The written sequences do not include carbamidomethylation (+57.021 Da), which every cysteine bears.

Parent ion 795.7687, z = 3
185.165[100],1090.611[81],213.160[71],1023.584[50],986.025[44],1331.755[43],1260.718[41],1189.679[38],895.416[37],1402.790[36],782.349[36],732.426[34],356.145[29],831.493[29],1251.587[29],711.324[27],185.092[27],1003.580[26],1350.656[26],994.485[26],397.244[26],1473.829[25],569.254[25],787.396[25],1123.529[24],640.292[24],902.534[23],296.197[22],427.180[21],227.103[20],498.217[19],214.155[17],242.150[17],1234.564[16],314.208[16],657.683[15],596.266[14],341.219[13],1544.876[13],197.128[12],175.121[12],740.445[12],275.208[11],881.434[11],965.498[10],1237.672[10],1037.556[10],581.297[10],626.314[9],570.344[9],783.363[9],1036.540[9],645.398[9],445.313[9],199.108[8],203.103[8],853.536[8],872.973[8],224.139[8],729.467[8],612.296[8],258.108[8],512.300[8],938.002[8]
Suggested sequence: IVTTPEEAAAAAAVSTAVSAEAVKK - confident, 99%
Calculated monoisotopic mass: 2384.2799 Da | Share of listed intensity explained: 63% | Cleavages seen: 18 of 24 | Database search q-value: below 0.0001 | Precursor neutral mass: 2384.284 Da
Labelled peaks: 275.208 [y2] | 445.313 [y4] | 645.398 [y6] | 732.426 [y7] | 831.493 [y8] | 902.534 [y9] | 1003.580 [y10] | 1090.611 [y11] | 1189.679 [y12] | 1260.718 [y13] | 1331.755 [y14] | 1402.790 [y15] | 1473.829 [y16] | 1544.876 [y17] | 872.973 [y19++] | 986.025 [y21++] | 1036.540 [y22++] | 213.160 [b2] | 314.208 [b3] | 296.197 [b3-H2O] | 397.244 [b4-H2O] | 965.498 [b10-H2O] | 185.165 [a2] | 185.092 [internal-TT-H2O] | 199.108 [internal-TP] | 203.103 [internal-TT] | 227.103 [internal-PE] | 242.150 [internal-AAV] | 356.145 [internal-PEE] | 427.180 [internal-PEEA] | 498.217 [internal-PEEAA] | 569.254 [internal-PEEAAA]

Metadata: The sample was prepared from Frankia alni ACN14a. Conditions of this sample: strain: ACN14a. Digestion of the proteins employed trypsin. Instrument used: Q Exactive.